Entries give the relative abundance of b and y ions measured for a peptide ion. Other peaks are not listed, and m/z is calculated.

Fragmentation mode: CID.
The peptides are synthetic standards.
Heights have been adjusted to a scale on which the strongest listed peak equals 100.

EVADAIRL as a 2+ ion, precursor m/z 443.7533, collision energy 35
<peaks>
m/z: 132.102 h: 8 annotation: y_1+
m/z: 229.118 h: 12 annotation: b_2+
m/z: 288.203 h: 100 annotation: y_2+
m/z: 294.179 h: 32 annotation: y_5++
m/z: 329.698 h: 56 annotation: y_6++
m/z: 378.206 h: 52 annotation: b_7++
m/z: 401.287 h: 36 annotation: y_3+
m/z: 415.182 h: 4 annotation: b_4+
m/z: 472.324 h: 40 annotation: y_4+
m/z: 587.351 h: 24 annotation: y_5+
m/z: 599.304 h: 4 annotation: b_6+
m/z: 658.388 h: 28 annotation: y_6+
m/z: 755.405 h: 12 annotation: b_7+
m/z: 757.457 h: 4 annotation: y_7+
</peaks>

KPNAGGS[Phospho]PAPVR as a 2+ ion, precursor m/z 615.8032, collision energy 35
<peaks>
m/z: 175.119 h: 2 annotation: y_1+
m/z: 226.155 h: 18 annotation: b_2+
m/z: 274.187 h: 1 annotation: y_2+
m/z: 340.198 h: 4 annotation: b_3+
m/z: 346.642 h: 1 annotation: b_7++
m/z: 353.668 h: 2 annotation: y_6++
m/z: 371.240 h: 27 annotation: y_3+
m/z: 395.168 h: 1 annotation: b_8++
m/z: 411.235 h: 5 annotation: b_4+
m/z: 430.687 h: 3 annotation: b_9++
m/z: 442.277 h: 3 annotation: y_4+
m/z: 446.208 h: 1 annotation: y_9++
m/z: 468.257 h: 3 annotation: b_5+
m/z: 479.213 h: 2 annotation: b_10++
m/z: 503.229 h: 14 annotation: y_10++
m/z: 525.278 h: 3 annotation: b_6+
m/z: 528.747 h: 3 annotation: b_11++
m/z: 539.330 h: 100 annotation: y_5+
m/z: 551.756 h: 25 annotation: y_11++
m/z: 692.276 h: 11 annotation: b_7+
m/z: 706.328 h: 2 annotation: y_6+
m/z: 763.350 h: 5 annotation: y_7+
m/z: 789.329 h: 2 annotation: b_8+
m/z: 820.371 h: 7 annotation: y_8+
m/z: 860.366 h: 11 annotation: b_9+
m/z: 891.408 h: 10 annotation: y_9+
m/z: 957.419 h: 1 annotation: b_10+
m/z: 1005.451 h: 27 annotation: y_10+
m/z: 1056.487 h: 7 annotation: b_11+
m/z: 1102.504 h: 7 annotation: y_11+
</peaks>

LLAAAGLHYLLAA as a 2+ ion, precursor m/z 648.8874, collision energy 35
<peaks>
m/z: 227.175 h: 1 annotation: b_2+
m/z: 274.176 h: 5 annotation: y_3+
m/z: 298.213 h: 2 annotation: b_3+
m/z: 440.287 h: 2 annotation: b_5+
m/z: 455.761 h: 1 annotation: b_9++
m/z: 497.308 h: 1 annotation: b_6+
m/z: 512.303 h: 14 annotation: b_10++
m/z: 535.803 h: 1 annotation: y_11++
m/z: 550.324 h: 2 annotation: y_5+
m/z: 568.845 h: 69 annotation: b_11++
m/z: 592.345 h: 4 annotation: y_12++
m/z: 604.364 h: 100 annotation: b_12++
m/z: 610.392 h: 3 annotation: b_7+
m/z: 687.382 h: 2 annotation: y_6+
m/z: 747.451 h: 2 annotation: b_8+
m/z: 800.466 h: 2 annotation: y_7+
m/z: 857.488 h: 6 annotation: y_8+
m/z: 910.515 h: 4 annotation: b_9+
m/z: 928.525 h: 3 annotation: y_9+
m/z: 999.562 h: 2 annotation: y_10+
m/z: 1023.599 h: 31 annotation: b_10+
m/z: 1070.599 h: 4 annotation: y_11+
m/z: 1136.683 h: 27 annotation: b_11+
</peaks>

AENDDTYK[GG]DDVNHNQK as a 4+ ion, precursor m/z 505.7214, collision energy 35
<peaks>
m/z: 201.087 h: 7 annotation: b_2+
m/z: 370.196 h: 5 annotation: y_6++
m/z: 427.709 h: 3 annotation: y_7++
m/z: 430.157 h: 2 annotation: b_4+
m/z: 458.885 h: 6 annotation: y_10+++
m/z: 485.223 h: 6 annotation: y_8++
m/z: 492.567 h: 28 annotation: y_11+++
m/z: 526.273 h: 1 annotation: y_4+
m/z: 530.910 h: 6 annotation: y_12+++
m/z: 545.184 h: 4 annotation: b_5+
m/z: 569.252 h: 9 annotation: y_13+++
m/z: 583.733 h: 2 annotation: b_9++
m/z: 606.292 h: 7 annotation: y_9++
m/z: 607.266 h: 100 annotation: y_14+++
m/z: 640.316 h: 1 annotation: y_5+
m/z: 641.247 h: 1 annotation: b_10++
m/z: 646.231 h: 2 annotation: b_6+
m/z: 650.280 h: 8 annotation: y_15+++
m/z: 687.823 h: 4 annotation: y_10++
m/z: 738.347 h: 4 annotation: y_11++
m/z: 795.861 h: 5 annotation: y_12++
m/z: 853.374 h: 2 annotation: y_13++
</peaks>

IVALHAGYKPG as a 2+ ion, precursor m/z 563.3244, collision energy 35
<peaks>
m/z: 173.092 h: 32 annotation: y_2+
m/z: 213.160 h: 18 annotation: b_2+
m/z: 261.140 h: 5 annotation: y_5++
m/z: 284.197 h: 26 annotation: b_3+
m/z: 296.658 h: 2 annotation: y_6++
m/z: 301.187 h: 15 annotation: y_3+
m/z: 303.192 h: 29 annotation: b_6++
m/z: 331.703 h: 5 annotation: b_7++
m/z: 365.188 h: 17 annotation: y_7++
m/z: 397.281 h: 8 annotation: b_4+
m/z: 413.235 h: 23 annotation: b_8++
m/z: 421.730 h: 17 annotation: y_8++
m/z: 457.248 h: 85 annotation: y_9++
m/z: 464.250 h: 18 annotation: y_4+
m/z: 477.282 h: 17 annotation: b_9++
m/z: 506.782 h: 74 annotation: y_10++
m/z: 521.272 h: 55 annotation: y_5+
m/z: 525.808 h: 40 annotation: b_10++
m/z: 534.340 h: 72 annotation: b_5+
m/z: 592.309 h: 68 annotation: y_6+
m/z: 605.377 h: 40 annotation: b_6+
m/z: 662.398 h: 46 annotation: b_7+
m/z: 729.368 h: 60 annotation: y_7+
m/z: 825.462 h: 51 annotation: b_8+
m/z: 842.452 h: 15 annotation: y_8+
m/z: 913.489 h: 54 annotation: y_9+
m/z: 953.557 h: 100 annotation: b_9+
m/z: 1012.557 h: 6 annotation: y_10+
</peaks>

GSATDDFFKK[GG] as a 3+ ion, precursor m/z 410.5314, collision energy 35
<peaks>
m/z: 145.061 h: 11 annotation: b_2+
m/z: 216.098 h: 2 annotation: b_3+
m/z: 261.156 h: 5 annotation: y_1+
m/z: 268.663 h: 3 annotation: y_3++
m/z: 317.146 h: 4 annotation: b_4+
m/z: 342.197 h: 5 annotation: y_4++
m/z: 389.251 h: 14 annotation: y_2+
m/z: 399.711 h: 5 annotation: y_5++
m/z: 457.224 h: 19 annotation: y_6++
m/z: 485.219 h: 2 annotation: b_9++
m/z: 507.748 h: 55 annotation: y_7++
m/z: 536.319 h: 9 annotation: y_3+
m/z: 543.267 h: 100 annotation: y_8++
m/z: 547.199 h: 2 annotation: b_6+
m/z: 586.783 h: 2 annotation: y_9++
m/z: 683.388 h: 2 annotation: y_4+
m/z: 798.414 h: 1 annotation: y_5+
</peaks>

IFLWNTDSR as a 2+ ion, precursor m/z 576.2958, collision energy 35
<peaks>
m/z: 261.160 h: 55 annotation: b_2+
m/z: 262.151 h: 24 annotation: y_2+
m/z: 374.244 h: 24 annotation: b_3+
m/z: 377.178 h: 5 annotation: y_3+
m/z: 389.678 h: 2 annotation: y_6++
m/z: 446.220 h: 24 annotation: y_7++
m/z: 478.226 h: 11 annotation: y_4+
m/z: 519.754 h: 11 annotation: y_8++
m/z: 560.323 h: 17 annotation: b_4+
m/z: 592.269 h: 38 annotation: y_5+
m/z: 674.366 h: 5 annotation: b_5+
m/z: 775.414 h: 1 annotation: b_6+
m/z: 778.348 h: 67 annotation: y_6+
m/z: 890.441 h: 14 annotation: b_7+
m/z: 891.432 h: 100 annotation: y_7+
m/z: 977.473 h: 1 annotation: b_8+
m/z: 1038.500 h: 4 annotation: y_8+
</peaks>

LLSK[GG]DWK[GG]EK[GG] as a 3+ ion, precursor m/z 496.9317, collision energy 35
<peaks>
m/z: 227.175 h: 13 annotation: b_2+
m/z: 261.156 h: 7 annotation: y_1+
m/z: 316.672 h: 2 annotation: y_3++
m/z: 390.198 h: 7 annotation: y_2+
m/z: 409.711 h: 10 annotation: y_4++
m/z: 429.229 h: 2 annotation: b_6++
m/z: 467.225 h: 2 annotation: y_5++
m/z: 550.298 h: 10 annotation: b_7++
m/z: 556.345 h: 1 annotation: b_4+
m/z: 588.294 h: 3 annotation: y_6++
m/z: 614.820 h: 6 annotation: b_8++
m/z: 631.810 h: 100 annotation: y_7++
m/z: 632.336 h: 54 annotation: y_3+
m/z: 671.372 h: 3 annotation: b_5+
m/z: 688.352 h: 33 annotation: y_8++
m/z: 818.416 h: 1 annotation: y_4+
</peaks>

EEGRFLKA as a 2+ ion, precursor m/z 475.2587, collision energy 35
<peaks>
m/z: 218.150 h: 46 annotation: y_2+
m/z: 259.092 h: 10 annotation: b_2+
m/z: 310.145 h: 5 annotation: b_5++
m/z: 316.114 h: 3 annotation: b_3+
m/z: 331.234 h: 5 annotation: y_3+
m/z: 346.216 h: 62 annotation: y_6++
m/z: 366.687 h: 3 annotation: b_6++
m/z: 410.737 h: 54 annotation: y_7++
m/z: 430.735 h: 100 annotation: b_7++
m/z: 619.283 h: 5 annotation: b_5+
m/z: 634.404 h: 5 annotation: y_5+
m/z: 691.425 h: 38 annotation: y_6+
m/z: 732.367 h: 90 annotation: b_6+
m/z: 820.468 h: 15 annotation: y_7+
</peaks>